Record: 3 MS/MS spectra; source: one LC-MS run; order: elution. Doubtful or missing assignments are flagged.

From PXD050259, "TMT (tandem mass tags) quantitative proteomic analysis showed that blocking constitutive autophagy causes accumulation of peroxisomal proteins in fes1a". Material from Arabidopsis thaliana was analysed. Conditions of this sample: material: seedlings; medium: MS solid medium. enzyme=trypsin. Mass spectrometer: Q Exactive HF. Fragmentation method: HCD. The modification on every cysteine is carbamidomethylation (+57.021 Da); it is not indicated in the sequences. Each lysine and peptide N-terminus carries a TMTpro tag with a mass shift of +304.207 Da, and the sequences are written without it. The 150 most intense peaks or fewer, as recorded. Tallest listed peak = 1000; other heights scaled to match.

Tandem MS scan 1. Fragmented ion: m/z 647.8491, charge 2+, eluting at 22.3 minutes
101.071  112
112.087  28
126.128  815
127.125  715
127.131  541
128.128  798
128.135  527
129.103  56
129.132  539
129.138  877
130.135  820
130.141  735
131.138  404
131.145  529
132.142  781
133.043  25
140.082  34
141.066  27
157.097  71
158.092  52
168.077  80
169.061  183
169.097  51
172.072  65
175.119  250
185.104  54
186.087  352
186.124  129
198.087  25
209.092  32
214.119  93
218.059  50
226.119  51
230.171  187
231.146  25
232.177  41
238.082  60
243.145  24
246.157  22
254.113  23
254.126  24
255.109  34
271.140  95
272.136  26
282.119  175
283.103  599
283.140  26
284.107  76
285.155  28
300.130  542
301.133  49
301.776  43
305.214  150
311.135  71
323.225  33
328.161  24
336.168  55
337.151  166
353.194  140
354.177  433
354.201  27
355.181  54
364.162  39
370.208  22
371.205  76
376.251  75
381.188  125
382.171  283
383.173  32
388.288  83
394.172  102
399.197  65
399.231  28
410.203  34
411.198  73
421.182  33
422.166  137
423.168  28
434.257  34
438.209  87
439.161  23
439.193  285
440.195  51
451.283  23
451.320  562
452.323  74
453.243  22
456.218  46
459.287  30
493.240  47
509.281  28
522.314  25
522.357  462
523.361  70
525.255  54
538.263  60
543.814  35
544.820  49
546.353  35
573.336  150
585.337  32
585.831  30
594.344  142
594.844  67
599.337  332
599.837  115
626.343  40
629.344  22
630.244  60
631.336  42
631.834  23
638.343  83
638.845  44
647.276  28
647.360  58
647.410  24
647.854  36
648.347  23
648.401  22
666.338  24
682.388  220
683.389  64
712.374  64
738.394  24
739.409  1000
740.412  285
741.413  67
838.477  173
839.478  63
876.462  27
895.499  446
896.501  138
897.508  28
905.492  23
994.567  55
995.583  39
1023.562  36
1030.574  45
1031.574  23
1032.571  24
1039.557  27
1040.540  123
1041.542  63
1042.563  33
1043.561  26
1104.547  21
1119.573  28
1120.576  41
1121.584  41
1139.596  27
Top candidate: unknown

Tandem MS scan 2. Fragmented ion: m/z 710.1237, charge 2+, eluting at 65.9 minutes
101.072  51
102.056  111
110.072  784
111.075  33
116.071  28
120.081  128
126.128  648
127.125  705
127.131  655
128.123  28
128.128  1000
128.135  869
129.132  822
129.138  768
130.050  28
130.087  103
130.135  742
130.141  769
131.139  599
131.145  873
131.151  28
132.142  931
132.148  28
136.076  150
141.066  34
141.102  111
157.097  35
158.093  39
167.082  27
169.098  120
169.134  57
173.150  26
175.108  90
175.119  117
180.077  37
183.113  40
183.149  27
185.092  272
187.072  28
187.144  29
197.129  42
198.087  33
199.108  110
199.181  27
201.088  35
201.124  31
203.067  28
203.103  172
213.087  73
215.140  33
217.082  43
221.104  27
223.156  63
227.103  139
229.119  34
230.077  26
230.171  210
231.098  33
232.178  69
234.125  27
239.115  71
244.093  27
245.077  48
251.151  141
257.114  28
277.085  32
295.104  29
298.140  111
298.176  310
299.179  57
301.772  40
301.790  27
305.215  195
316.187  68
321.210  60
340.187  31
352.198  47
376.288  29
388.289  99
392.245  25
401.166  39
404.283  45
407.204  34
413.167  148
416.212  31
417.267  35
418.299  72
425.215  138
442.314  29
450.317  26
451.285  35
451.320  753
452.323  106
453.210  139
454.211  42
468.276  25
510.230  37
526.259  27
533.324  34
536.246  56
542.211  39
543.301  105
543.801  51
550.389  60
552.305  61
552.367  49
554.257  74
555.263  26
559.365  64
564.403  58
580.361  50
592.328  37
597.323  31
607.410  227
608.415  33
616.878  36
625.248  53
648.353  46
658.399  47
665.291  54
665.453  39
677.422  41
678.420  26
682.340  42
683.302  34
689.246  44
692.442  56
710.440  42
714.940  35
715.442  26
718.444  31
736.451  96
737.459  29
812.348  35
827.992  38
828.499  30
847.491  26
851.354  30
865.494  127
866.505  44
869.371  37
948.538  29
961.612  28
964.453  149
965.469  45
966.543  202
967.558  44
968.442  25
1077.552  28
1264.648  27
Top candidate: not identified

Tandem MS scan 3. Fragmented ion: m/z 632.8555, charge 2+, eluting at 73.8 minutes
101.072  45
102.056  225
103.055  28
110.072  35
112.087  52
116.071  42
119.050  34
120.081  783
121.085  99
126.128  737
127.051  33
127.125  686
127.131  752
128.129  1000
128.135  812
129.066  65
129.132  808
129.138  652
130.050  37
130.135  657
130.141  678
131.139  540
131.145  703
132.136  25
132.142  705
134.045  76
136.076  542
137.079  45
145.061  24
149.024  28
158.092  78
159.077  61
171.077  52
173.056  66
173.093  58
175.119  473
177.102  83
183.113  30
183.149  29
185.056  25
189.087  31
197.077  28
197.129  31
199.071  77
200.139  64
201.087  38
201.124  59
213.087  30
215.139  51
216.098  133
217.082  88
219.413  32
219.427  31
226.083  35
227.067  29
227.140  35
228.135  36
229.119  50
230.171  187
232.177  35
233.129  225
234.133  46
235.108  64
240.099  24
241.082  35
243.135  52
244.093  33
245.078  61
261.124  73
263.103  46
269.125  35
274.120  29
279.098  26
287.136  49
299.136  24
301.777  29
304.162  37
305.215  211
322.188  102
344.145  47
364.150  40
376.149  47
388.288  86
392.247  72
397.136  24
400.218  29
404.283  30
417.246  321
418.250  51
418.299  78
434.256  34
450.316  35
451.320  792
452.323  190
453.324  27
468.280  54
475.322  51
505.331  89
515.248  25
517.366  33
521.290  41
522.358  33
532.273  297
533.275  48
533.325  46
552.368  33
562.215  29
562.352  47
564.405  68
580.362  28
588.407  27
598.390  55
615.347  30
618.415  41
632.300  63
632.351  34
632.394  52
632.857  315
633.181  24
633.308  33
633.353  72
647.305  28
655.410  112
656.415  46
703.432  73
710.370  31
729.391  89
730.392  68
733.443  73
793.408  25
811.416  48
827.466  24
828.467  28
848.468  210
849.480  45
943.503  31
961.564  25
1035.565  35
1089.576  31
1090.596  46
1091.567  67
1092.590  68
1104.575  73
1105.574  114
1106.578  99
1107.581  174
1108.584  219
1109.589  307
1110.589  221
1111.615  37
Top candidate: LVTDDELR (low); or LVTDDLER (very low)
Two adjacent residues could be the other way round.
Fragment assignments (top candidate): 102.056 is immonium E, 112.087 is immonium R-NH3, 126.128 is reporter ion, 127.125 is reporter ion, 127.131 is reporter ion, 128.129 is reporter ion, 128.135 is reporter ion, 129.132 is reporter ion, 129.138 is reporter ion, 130.135 is reporter ion, 130.141 is reporter ion, 131.139 is reporter ion, 131.145 is reporter ion, 132.136 is reporter ion, 132.142 is reporter ion, 158.092 is y1-NH3, 175.119 is y1, 305.215 is whole tag, 400.218 is y3-NH3, 417.246 is y3, 418.250 is y3 isotope, 418.299 is b1, 515.248 is y4-NH3, 517.366 is b2, 532.273 is y4, 533.275 is y4 isotope, 618.415 is b3, 632.857 is parent^2, 633.353 is parent^2 isotope, 647.305 is y5, 733.443 is b4, 848.468 is b5, 1090.596 is b7